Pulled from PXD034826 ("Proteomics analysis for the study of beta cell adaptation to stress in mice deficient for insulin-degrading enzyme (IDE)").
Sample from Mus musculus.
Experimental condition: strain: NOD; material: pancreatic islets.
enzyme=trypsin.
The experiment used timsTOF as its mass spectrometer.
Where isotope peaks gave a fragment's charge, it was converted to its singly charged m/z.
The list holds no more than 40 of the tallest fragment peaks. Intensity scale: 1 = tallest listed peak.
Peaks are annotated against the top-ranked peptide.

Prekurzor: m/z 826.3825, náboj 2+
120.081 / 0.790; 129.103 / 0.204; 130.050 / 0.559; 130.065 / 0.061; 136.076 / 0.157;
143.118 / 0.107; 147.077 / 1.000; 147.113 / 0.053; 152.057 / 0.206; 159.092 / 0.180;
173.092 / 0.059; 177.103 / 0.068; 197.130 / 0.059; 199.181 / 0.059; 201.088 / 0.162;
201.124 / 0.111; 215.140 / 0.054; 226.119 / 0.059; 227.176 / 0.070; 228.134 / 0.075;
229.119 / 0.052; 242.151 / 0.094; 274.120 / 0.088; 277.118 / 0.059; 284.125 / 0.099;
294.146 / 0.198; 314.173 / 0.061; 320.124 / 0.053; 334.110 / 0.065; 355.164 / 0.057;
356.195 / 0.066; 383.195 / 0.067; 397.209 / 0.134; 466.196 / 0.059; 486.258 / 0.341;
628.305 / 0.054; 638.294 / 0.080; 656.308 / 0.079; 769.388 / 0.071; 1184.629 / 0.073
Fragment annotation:
- 147.077: y1
- 294.146: y2
- 466.196: y4
- 201.088: b2
- 314.173: b3
- 130.050: y1-NH3
- 277.118: y2-NH3
- 383.195: b4-H2O
- 656.308: b6-H2O
- 769.388: b7-H2O
- 173.092: a2
- 201.124: internal-LS
- 242.151: internal-LQ
- 274.120: internal-SW
- 320.124: internal-DGF
- 120.081: immonium F
- 159.092: immonium W
Likeliest peptide: EALSSWLQDGVDGFQ
Est. probability: 85%
Also possible: anything else (prob. 15%)
Mods: none; Elemental formula: C73H106N18O26; Monoisotopic mass: 1650.7526 Da; Mass error: -1.3 ppm; Bond coverage: 5 of 14; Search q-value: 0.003